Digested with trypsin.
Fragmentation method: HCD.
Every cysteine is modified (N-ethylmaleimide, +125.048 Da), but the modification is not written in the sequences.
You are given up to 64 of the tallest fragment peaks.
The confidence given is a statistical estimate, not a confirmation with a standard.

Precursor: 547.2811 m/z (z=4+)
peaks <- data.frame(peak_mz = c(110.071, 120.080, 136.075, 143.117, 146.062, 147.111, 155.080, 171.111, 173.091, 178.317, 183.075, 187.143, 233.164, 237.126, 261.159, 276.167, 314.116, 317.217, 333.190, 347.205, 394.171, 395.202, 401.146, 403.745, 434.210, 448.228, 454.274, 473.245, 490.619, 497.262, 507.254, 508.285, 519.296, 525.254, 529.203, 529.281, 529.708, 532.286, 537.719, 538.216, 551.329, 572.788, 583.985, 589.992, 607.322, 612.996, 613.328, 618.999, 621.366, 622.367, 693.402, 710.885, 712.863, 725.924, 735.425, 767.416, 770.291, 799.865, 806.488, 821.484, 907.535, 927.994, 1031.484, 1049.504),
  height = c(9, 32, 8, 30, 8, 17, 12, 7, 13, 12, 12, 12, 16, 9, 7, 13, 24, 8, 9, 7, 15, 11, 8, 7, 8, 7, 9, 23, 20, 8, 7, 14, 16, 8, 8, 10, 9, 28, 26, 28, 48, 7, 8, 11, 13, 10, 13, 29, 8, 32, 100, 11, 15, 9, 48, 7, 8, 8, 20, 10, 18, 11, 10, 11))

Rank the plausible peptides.
EAMSSFLHTFQTLAAPHGLK (secure, 99%)

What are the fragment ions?
- 110.071: imm. H
- 120.080: imm. F
- 143.117: internal GL-CO
- 147.111: y1
- 171.111: internal GL
- 173.091: a2
- 183.075: b2-H2O
- 233.164: internal FL-CO
- 261.159: internal FL
- 276.167: y5(2+)
- 314.116: b3-H2O
- 317.217: y3
- 347.205: y7(2+)
- 401.146: b4-H2O
- 403.745: y8(2+)
- 454.274: y4
- 497.262: y18(4+)
- 551.329: y5
- 589.992: y16(3+)
- 618.999: y17(3+)
- 622.367: y6
- 693.402: y7
- 710.885: y13(2+)
- 806.488: y8
- 907.535: y9
- 927.994: y17(2+)